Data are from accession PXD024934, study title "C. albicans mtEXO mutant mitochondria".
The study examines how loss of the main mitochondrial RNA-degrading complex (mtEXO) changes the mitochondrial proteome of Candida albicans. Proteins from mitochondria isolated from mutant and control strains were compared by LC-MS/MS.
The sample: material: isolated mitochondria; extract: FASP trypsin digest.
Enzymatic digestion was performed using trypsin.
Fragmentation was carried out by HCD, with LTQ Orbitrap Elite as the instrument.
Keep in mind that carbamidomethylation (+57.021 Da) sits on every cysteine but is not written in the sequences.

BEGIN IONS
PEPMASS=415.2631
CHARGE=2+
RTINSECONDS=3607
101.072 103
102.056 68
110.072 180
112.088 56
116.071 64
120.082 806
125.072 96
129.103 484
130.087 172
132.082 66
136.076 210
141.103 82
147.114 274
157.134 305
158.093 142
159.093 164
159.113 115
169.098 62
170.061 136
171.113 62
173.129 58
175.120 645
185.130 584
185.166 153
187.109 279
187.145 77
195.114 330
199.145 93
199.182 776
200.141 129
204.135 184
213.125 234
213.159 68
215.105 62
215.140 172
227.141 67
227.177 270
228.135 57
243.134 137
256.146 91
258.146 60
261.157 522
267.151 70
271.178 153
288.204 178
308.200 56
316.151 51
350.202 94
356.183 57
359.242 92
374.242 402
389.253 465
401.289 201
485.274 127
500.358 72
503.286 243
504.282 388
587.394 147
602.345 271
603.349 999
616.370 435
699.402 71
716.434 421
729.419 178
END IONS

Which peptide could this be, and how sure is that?
1) ILVDTLR	0.99

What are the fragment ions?
y5+ 603.349
a2+ 199.182
y1+ 175.120
y3+ 389.253
y6+ 716.434
y4+ 504.282
b2+ 227.177
y2+ 288.204
y2-NH3+ 271.178
y1-NH3+ 158.093
y6-NH3+ 699.402
Imm-R-NH3 112.088
int(VDT) 316.151

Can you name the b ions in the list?
b2.

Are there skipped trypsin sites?
It has none.

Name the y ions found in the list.
y1, y2, y3, y4, y5 and y6.